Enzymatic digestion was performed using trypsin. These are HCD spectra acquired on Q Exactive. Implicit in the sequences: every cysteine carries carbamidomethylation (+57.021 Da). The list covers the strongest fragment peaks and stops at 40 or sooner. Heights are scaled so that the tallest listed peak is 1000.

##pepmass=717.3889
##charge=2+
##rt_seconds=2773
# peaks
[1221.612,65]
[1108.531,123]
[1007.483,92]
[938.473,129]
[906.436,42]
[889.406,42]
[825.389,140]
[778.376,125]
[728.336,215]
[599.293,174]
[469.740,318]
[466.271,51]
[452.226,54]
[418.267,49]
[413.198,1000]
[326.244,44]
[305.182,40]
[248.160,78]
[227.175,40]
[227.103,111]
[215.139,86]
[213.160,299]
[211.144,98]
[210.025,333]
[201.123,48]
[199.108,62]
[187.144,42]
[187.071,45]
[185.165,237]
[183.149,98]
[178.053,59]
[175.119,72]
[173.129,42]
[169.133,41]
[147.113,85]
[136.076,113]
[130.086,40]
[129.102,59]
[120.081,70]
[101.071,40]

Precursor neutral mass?
A neutral mass of 1432.763 Da follows from (m/z − 1.00728) × 2.

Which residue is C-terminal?
Residue: lysine (K).

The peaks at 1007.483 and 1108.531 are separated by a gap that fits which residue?
Observed 101.048, residue mass 101.048, matched to threonine (T).

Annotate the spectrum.
101.071 -> Q immonium, 129.102 -> y1-H2O, 130.086 -> y1-NH3, 147.113 -> y1, 185.165 -> a2, 213.160 -> b2, 248.160 -> y2, 326.244 -> b3, 778.376 -> y7, 889.406 -> y8-NH3, 906.436 -> y8, 1007.483 -> y9, 1108.531 -> y10, 1221.612 -> y11

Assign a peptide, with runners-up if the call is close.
{"VLLTTQGQDMVTK": "99%"}

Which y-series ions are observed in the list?
y1, y2, y7, y8, y9, y10 and y11.

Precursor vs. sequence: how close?
Error in ppm: +2.6 (calculated m/z 717.3871).

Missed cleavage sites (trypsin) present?
No.